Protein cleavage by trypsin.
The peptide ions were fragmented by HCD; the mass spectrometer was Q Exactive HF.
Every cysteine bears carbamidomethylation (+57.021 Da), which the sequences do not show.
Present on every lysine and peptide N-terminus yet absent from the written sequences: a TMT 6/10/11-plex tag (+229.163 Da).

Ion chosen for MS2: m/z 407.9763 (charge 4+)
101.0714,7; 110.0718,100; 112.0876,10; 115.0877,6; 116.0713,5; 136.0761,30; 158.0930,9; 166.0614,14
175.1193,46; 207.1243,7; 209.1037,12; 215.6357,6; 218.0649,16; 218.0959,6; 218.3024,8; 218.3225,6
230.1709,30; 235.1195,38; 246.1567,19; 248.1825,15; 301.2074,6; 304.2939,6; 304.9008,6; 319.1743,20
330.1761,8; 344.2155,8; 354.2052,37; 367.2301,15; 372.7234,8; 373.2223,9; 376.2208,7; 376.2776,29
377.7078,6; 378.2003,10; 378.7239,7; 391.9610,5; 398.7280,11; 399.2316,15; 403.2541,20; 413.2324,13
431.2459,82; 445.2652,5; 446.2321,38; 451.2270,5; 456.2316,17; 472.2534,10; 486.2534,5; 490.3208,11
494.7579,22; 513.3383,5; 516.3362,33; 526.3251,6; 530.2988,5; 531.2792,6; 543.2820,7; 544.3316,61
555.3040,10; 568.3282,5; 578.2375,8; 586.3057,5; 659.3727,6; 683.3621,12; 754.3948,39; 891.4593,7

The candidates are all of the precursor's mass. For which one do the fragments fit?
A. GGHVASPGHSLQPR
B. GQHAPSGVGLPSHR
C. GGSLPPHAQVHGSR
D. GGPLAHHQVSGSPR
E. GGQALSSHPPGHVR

GGSLPPHAQVHGSR, labeled C. Matched b and y ions stand at 2 for A, 1 for B, 15 for C, 3 for D and 2 for E.

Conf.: secure, 99%
What each peak is:
ion	m/z
y1	175.1193
y3	319.1743
y4	456.2316
y5	555.3040
y6	683.3621
y7	754.3948
y7 2+	377.7078
y8	891.4593
y8 2+	446.2321
y9 2+	494.7579
y9 3+	330.1761
y10 2+	543.2820
b2	344.2155
b3	431.2459
b4	544.3316
y1-NH3	158.0930
y9-NH3 2+	486.2534
b3-H2O	413.2324
b4-H2O	526.3251
a3	403.2541
a4	516.3362
internal PH-CO	207.1243
internal HA	209.1037
internal PH	235.1195
immonium Q	101.0714
immonium H	110.0718
immonium R-NH3	112.0876
tag ion	230.1709